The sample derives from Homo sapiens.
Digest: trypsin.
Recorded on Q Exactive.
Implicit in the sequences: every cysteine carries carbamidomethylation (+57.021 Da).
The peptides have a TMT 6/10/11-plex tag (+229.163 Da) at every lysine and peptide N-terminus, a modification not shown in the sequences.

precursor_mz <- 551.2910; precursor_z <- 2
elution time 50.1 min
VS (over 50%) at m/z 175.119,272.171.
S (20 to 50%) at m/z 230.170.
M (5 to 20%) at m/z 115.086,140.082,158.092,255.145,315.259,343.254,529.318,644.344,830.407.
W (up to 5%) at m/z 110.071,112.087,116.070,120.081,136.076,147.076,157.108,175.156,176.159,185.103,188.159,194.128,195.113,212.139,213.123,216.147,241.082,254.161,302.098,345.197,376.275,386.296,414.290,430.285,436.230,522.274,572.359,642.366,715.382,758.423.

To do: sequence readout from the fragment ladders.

A neutral mass of 1100.567 Da follows from the precursor at m/z 551.2910 with charge 2+.

Here is the b series, read from the N-terminus and starting from a proton (1.007):
b1 343.254: +342.247 = L/I with the terminal +229.16
b2 414.290: +71.036 = A
b3 529.318: +115.028 = D
b4 644.344: +115.026 = D
b5 715.382: +71.038 = A
b6 830.407: +115.025 = D
Gap from the last b ion to MH+ - H2O: 253.16 = a gap consistent with P + R

Partial sequence: LADDAD<253.16>. Any L could be I.

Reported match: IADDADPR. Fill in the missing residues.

253.16 Da is PR, whose residues add up to 253.154.
Its calculated mass is 1100.566 Da, and the precursor gives 1100.567.

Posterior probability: 99%
What each peak is: 112.087 [Imm-R-NH3], 157.108 [y1-H2O], 158.092 [y1-NH3], 175.119 [y1], 230.170 [whole tag], 254.161 [y2-H2O], 255.145 [y2-NH3], 272.171 [y2], 302.098 [internal ADD], 315.259 [a1], 343.254 [b1], 386.296 [a2], 414.290 [b2], 529.318 [b3], 644.344 [b4], 715.382 [b5], 830.407 [b6]